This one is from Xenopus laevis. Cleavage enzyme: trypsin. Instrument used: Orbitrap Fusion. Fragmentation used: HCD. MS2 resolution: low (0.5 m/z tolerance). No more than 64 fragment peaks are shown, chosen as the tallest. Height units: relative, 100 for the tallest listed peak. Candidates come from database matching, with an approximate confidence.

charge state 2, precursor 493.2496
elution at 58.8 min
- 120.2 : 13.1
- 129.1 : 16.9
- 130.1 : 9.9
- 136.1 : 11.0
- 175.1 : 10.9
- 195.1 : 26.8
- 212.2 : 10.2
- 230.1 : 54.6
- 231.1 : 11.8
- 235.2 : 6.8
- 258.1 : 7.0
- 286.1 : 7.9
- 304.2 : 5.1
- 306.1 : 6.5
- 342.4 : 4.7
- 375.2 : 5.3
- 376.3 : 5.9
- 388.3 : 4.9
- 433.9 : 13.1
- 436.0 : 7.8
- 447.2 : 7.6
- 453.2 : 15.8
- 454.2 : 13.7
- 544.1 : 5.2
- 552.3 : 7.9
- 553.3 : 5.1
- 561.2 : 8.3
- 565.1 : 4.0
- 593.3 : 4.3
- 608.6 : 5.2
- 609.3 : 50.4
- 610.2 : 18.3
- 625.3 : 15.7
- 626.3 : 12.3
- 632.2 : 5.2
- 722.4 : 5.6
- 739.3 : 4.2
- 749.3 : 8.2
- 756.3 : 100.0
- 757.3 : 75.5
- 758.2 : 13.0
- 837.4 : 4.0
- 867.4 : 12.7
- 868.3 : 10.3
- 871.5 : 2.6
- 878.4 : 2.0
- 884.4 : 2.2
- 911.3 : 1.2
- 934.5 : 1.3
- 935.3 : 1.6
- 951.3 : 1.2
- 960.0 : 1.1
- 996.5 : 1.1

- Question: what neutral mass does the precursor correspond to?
  984.485 Da, where the mass equals 2 times (m/z − 1.00728).

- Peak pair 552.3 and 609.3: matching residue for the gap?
  A residue mass of 57.0, that of glycine (G), matches the observed gap of 57.0.

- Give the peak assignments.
  y(2) 306.1 | y(3) 453.2 | y(4) 552.3 | y(5) 609.3 | y(6) 756.3 | y(7) 884.4 | b(2) 230.1 | y(6)-NH3 739.3 | y(7)-NH3 867.4 | b(2)-H2O 212.2 | imm F 120.2 | y(5) iso1 610.2

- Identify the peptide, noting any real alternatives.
  TQFGVFRM, secure, 99%